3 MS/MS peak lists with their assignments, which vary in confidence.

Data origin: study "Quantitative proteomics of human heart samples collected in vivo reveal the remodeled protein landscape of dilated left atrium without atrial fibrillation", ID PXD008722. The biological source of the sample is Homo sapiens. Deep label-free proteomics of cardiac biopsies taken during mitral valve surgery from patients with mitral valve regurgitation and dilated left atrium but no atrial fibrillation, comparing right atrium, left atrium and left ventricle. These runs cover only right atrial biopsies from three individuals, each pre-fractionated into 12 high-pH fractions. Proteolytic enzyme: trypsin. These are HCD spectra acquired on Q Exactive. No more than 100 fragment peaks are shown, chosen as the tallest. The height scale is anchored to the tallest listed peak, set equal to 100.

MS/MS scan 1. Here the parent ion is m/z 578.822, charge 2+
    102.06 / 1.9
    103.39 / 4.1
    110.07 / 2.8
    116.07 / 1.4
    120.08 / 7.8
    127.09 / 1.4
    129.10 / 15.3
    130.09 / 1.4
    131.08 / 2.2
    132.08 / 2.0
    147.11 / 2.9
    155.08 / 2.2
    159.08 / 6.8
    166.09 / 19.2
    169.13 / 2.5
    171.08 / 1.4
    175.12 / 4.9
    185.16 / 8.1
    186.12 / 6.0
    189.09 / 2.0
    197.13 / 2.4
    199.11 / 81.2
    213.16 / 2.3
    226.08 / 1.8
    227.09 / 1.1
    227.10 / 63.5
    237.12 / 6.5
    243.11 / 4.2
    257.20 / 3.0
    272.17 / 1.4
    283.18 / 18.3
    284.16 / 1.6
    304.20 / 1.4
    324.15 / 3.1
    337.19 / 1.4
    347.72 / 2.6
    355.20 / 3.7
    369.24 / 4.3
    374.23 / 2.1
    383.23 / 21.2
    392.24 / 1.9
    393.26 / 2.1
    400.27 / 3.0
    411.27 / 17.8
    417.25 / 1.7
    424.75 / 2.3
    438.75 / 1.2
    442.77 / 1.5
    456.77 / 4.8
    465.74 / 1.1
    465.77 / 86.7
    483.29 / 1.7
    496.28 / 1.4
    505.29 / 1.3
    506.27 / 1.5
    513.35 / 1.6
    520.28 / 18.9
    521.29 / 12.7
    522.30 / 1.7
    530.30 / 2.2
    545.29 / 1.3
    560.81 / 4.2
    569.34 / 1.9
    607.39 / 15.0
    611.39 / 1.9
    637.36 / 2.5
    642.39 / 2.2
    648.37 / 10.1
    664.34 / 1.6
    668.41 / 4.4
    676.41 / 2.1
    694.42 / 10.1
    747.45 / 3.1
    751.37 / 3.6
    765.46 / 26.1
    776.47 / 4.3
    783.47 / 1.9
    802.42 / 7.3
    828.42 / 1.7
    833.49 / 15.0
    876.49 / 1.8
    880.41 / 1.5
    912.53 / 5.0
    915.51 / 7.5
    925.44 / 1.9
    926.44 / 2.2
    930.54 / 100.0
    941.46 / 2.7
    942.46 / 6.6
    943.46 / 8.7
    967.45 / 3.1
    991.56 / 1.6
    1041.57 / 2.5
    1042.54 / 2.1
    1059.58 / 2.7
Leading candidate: PEPGKKPVSAF (99%)
Modified residues: none
Peak identities: 102.06 -> immonium E; 120.08 -> immonium F; 127.09 -> internal-PG-CO; 131.08 -> internal-SA-CO; 155.08 -> internal-PG; 159.08 -> internal-SA; 166.09 -> y1; 169.13 -> internal-PV-CO; 186.12 -> internal-GK; 197.13 -> internal-PV; 199.11 -> a2; 227.10 -> b2; 237.12 -> y2; 257.20 -> internal-KK; 283.18 -> internal-PGK; 284.16 -> internal-PVS; 324.15 -> b3; 355.20 -> internal-PVSA; 411.27 -> internal-PGKK; 417.25 -> b8++; 456.77 -> y9-H2O++; 465.77 -> y9++; 496.28 -> b10++; 520.28 -> y5; 521.29 -> y10-H2O++; 530.30 -> y10++; 607.39 -> internal-PGKKPV; 637.36 -> b6; 648.37 -> y6; 776.47 -> y7; 833.49 -> b8; 912.53 -> y9-H2O; 930.54 -> y9; 991.56 -> b10; 1041.57 -> y10-H2O; 1059.58 -> y10

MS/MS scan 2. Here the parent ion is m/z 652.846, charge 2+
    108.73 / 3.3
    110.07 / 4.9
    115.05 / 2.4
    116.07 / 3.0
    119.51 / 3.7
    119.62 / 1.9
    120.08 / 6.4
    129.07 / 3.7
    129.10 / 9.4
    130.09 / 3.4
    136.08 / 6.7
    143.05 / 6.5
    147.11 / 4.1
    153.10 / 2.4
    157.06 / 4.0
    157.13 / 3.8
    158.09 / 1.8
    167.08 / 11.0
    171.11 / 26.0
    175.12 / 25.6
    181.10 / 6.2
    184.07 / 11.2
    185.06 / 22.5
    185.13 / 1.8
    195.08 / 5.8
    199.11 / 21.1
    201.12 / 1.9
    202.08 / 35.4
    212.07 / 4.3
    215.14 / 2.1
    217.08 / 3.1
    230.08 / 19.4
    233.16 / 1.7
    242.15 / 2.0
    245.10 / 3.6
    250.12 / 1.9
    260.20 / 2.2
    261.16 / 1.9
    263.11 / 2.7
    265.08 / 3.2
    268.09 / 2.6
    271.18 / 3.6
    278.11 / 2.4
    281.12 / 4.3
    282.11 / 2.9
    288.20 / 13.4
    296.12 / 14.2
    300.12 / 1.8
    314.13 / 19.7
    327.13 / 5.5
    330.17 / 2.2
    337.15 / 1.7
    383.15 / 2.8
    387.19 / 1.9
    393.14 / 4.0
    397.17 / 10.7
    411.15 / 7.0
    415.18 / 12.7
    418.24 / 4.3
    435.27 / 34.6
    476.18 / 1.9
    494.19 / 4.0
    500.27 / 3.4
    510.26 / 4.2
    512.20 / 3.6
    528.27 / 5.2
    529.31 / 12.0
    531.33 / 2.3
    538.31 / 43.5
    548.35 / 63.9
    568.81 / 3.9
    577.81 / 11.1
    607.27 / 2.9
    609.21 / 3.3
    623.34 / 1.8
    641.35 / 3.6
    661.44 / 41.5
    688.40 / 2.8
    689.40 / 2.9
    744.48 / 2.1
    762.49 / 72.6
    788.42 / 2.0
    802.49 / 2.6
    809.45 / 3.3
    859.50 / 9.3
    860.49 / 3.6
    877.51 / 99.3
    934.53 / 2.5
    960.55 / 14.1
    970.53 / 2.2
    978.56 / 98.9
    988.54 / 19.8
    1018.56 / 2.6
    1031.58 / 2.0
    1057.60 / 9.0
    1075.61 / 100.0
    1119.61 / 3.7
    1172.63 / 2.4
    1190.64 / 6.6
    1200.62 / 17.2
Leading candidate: NS(fo)PTDTILFIR (80%); (fo)-NSPTDTILFIR (10%)
Peak identities (first sequence): 120.08 -> immonium F; 158.09 -> y1-NH3; 171.11 -> internal-PT-CO; 175.12 -> y1; 181.10 -> internal-PT-H2O; 199.11 -> internal-PT; 202.08 -> a2; 212.07 -> b2-H2O; 215.14 -> internal-TI; 217.08 -> internal-TD; 230.08 -> b2; 233.16 -> internal-LF-CO; 261.16 -> internal-LF; 271.18 -> y2-NH3; 288.20 -> y2; 296.12 -> internal-S(fo)PT-H2O; 314.13 -> internal-S(fo)PT; 327.13 -> b3; 330.17 -> internal-DTI; 411.15 -> b4-NH3; 415.18 -> internal-PTDT; 418.24 -> y3-NH3; 435.27 -> y3; 528.27 -> internal-PTDTI; 529.31 -> y9-H2O++; 531.33 -> y4-NH3; 538.31 -> y9++; 548.35 -> y4; 641.35 -> internal-PTDTIL; 661.44 -> y5; 744.48 -> y6-H2O; 762.49 -> y6; 859.50 -> y7-H2O; 877.51 -> y7; 960.55 -> y8-H2O; 978.56 -> y8; 1057.60 -> y9-H2O; 1075.61 -> y9; 1172.63 -> y10-H2O; 1190.64 -> y10

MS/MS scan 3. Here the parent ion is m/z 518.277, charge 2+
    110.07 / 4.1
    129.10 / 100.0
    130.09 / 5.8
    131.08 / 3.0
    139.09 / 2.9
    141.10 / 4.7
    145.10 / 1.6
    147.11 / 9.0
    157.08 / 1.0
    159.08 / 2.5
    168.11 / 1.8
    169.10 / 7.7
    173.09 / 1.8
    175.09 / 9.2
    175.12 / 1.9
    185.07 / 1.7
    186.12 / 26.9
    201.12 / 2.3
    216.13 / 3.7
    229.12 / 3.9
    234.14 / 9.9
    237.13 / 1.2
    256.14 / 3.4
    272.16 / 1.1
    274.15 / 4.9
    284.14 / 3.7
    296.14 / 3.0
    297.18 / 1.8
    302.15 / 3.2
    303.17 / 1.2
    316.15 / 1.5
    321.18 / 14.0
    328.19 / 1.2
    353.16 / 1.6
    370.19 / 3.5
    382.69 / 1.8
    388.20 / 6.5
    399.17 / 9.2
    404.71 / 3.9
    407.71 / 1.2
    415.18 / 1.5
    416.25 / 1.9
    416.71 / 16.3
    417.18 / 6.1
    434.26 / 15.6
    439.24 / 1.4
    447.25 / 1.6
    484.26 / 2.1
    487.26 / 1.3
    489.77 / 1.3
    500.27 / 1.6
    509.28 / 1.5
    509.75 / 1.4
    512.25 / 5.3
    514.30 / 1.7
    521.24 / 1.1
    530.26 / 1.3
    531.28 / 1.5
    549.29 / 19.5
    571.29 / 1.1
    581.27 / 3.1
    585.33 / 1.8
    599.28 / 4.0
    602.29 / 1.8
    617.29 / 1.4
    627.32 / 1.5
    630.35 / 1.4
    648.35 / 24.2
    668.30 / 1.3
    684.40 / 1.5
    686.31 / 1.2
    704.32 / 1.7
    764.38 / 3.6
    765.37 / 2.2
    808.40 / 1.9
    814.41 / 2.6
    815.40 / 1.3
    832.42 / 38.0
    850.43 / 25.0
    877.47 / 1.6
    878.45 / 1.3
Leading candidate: GKW(ox)VDLSSK (90%)
Modified residues: oxidation on W3
Peak identities: 129.10 -> y1-H2O; 130.09 -> y1-NH3; 147.11 -> y1; 168.11 -> b2-H2O; 169.10 -> b2-NH3; 186.12 -> b2; 201.12 -> internal-LS; 216.13 -> y2-H2O; 229.12 -> internal-DL; 234.14 -> y2; 274.15 -> internal-W(ox)V-CO; 302.15 -> internal-W(ox)V; 303.17 -> y3-H2O; 316.15 -> internal-DLS; 321.18 -> y3; 328.19 -> internal-VDL; 370.19 -> b3-H2O; 388.20 -> b3; 416.25 -> y4-H2O; 416.71 -> y7-H2O++; 417.18 -> internal-W(ox)VD; 434.26 -> y4; 487.26 -> b4; 489.77 -> y8++; 530.26 -> internal-W(ox)VDL; 531.28 -> y5-H2O; 549.29 -> y5; 602.29 -> b5; 630.35 -> y6-H2O; 648.35 -> y6; 832.42 -> y7-H2O; 850.43 -> y7